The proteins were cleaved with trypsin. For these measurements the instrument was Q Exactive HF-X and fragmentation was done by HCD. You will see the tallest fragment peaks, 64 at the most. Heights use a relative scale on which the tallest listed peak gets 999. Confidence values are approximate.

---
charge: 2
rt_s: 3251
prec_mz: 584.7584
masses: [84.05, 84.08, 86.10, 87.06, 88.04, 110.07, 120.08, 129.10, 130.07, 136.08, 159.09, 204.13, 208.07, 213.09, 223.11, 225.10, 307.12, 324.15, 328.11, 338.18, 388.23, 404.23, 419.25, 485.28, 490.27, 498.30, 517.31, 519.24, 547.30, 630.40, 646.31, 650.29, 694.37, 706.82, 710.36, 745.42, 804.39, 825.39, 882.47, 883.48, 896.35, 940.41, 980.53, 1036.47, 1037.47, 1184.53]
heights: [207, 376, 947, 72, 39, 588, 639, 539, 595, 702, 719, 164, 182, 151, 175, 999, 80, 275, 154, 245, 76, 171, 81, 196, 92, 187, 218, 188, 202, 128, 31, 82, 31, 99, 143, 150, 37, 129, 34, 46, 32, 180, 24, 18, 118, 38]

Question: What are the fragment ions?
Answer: {"immonium D": 88.04, "immonium F": 120.08, "immonium Y": 136.08, "int(PDD)": 328.11, "y3": 419.25, "y4": 490.27, "y9²⁺": 519.24, "y5": 547.30, "y6": 710.36, "y7": 825.39, "y8": 940.41, "y9": 1037.47}

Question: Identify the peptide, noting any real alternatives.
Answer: MPDDYGAPRF
Conf.: very strong
Alternative assignments: none in contention

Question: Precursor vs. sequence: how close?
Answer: The m/z calculates to 584.7582, so the error is +0.3 ppm.

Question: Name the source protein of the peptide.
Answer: rRNA-processing protein FCF1 homolog (Fcf1, Q9CTH6), residues 189 to 198.